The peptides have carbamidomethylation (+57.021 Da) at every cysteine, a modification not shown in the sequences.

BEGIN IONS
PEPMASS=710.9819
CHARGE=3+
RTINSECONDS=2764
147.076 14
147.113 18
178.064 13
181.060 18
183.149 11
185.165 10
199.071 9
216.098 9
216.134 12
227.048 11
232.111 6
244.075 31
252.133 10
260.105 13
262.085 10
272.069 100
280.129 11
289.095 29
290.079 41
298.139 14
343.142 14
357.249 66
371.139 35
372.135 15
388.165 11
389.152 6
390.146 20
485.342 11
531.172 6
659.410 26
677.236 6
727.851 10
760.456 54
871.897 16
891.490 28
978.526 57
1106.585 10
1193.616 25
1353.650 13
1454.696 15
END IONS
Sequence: ECVCQTCSQSMTSSKPIK
Chance of being right: 0.99
Not ruled out: none
Modifications: only the fixed ones | Chemical formula: C83H143N25O32S4 | Mass error: +1.2 ppm | Matched intensity: 80% | Bonds covered: 13 of 17 | Organism: Mus musculus | Order not shown by the fragments: E1-C2, C4-Q5, P16-I17
Annotation:
ion	m/z
y1	147.113
SQ internal	216.098
SK internal	216.134
CV-CO internal	232.111
CV internal	260.105
a2	262.085
b2-H2O	272.069
CQ internal	289.095
b2	290.079
y3	357.249
b3-H2O	371.139
CQT-H2O internal	372.135
VCQ internal	388.165
b3	389.152
CQT internal	390.146
y4	485.342
b4-H2O	531.172
y6	659.410
b5	677.236
y13 2+	727.851
y7	760.456
y15 2+	871.897
y8	891.490
y9	978.526
y10	1106.585
y11	1193.616
y12	1353.650
y13	1454.696

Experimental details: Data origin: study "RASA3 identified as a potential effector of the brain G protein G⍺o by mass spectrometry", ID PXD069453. Biological source: Mus musculus. Conditions of this sample: material: whole brain lysate immunoprecipitate; treatment: control IgG IP; extract: gel plug in-gel tryptic digest. The sample was digested using trypsin. Acquisition was done on Q Exactive Plus.